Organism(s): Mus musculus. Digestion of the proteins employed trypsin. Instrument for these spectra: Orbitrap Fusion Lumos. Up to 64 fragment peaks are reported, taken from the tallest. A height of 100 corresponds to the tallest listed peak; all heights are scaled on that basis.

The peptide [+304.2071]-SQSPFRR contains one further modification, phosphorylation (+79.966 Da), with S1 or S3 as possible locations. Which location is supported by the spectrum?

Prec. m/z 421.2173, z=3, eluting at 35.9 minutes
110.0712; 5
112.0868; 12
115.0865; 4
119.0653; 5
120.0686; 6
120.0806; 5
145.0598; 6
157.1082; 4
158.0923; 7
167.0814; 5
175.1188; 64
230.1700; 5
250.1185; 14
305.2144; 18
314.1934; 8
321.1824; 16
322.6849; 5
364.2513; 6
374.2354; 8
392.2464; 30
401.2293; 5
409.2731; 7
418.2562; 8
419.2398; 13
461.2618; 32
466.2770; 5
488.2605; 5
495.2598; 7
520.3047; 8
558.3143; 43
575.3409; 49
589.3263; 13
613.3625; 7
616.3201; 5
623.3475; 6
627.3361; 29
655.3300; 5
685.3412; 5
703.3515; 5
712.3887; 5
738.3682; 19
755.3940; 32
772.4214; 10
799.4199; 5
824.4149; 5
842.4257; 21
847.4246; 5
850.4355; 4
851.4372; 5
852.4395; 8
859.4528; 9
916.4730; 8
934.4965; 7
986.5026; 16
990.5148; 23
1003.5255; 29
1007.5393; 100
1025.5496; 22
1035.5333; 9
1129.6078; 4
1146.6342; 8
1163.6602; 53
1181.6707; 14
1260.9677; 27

For b1 at 392.2464 and b2 at 520.3047, S3 gives a match and placement on S1 gives none. site: S3 | peptide: [+304.2071]-SQS[+79.9663]PFRR.

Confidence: confident, 99%
Assigned peaks:
175.12: y1
575.34: y4
392.25: b1
520.30: b2
157.11: y1-18
158.09: y1-17
314.19: y2-17
461.26: y3-17
558.31: y4-17
322.68: y5-98(2+)
772.42: y6-98
589.33: b3-98
364.25: a1
401.23: internal PFR
112.09: imm. R-17
120.08: imm. F
305.21: intact tag